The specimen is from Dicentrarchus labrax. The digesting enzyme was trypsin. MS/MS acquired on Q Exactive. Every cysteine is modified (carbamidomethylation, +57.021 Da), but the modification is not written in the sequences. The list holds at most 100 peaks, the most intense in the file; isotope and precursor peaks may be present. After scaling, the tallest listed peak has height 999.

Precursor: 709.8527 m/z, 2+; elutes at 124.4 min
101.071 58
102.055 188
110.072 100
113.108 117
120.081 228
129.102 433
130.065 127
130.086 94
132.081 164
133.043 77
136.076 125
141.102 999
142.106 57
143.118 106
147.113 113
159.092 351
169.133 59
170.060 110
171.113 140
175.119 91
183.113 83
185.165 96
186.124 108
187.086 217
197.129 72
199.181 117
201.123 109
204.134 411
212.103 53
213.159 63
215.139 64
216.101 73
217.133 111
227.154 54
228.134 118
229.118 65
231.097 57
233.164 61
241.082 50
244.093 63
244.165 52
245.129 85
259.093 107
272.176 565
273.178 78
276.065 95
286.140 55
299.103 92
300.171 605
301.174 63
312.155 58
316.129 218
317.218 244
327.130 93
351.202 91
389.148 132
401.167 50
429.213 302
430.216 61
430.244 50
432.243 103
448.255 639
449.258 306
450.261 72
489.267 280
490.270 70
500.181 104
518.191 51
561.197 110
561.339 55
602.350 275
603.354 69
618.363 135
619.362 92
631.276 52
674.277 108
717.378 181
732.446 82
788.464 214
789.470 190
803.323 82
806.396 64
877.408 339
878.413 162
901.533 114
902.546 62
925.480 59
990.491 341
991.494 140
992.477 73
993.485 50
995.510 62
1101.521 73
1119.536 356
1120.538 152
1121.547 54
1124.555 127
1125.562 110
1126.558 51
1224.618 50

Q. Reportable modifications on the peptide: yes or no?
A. No, nothing to report.

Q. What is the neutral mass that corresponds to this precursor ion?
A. Take the m/z, subtract 1.00728, multiply what remains by 2, and you get 1417.691 Da.

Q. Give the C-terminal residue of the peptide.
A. Residue: lysine (K).

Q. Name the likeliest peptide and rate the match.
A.
1) IWELCDIGDIGK - 99%

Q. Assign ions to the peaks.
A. {"147.113": "y1", "204.134": "y2", "317.218": "y3", "432.243": "y4", "489.267": "y5", "602.350": "y6", "717.378": "y7", "877.408": "y8", "990.491": "y9", "1119.536": "y10", "300.171": "b2", "429.213": "b3", "129.102": "y1-18", "130.086": "y1-17", "186.124": "y2-18", "1101.521": "y10-18", "272.176": "a2", "286.140": "internal DIG", "389.148": "internal LCD", "401.167": "internal DIGD", "518.191": "internal ELCD", "102.055": "Imm-E", "133.043": "Imm-C(cam)", "159.092": "Imm-W", "273.178": "a2 13C", "301.174": "b2 13C", "430.216": "b3 13C", "490.270": "y5 13C", "603.354": "y6 13C", "878.413": "y8 13C", "991.494": "y9 13C", "1120.538": "y10 13C", "1121.547": "y10 13C2"}
Probable second peptide in the scan: KLPNDINEAEVIGLGLPFGK [z=3] - y3 351.202, y4 448.255, y5 561.339, y6 618.363, y8 788.464, b9 995.510, b10 1124.555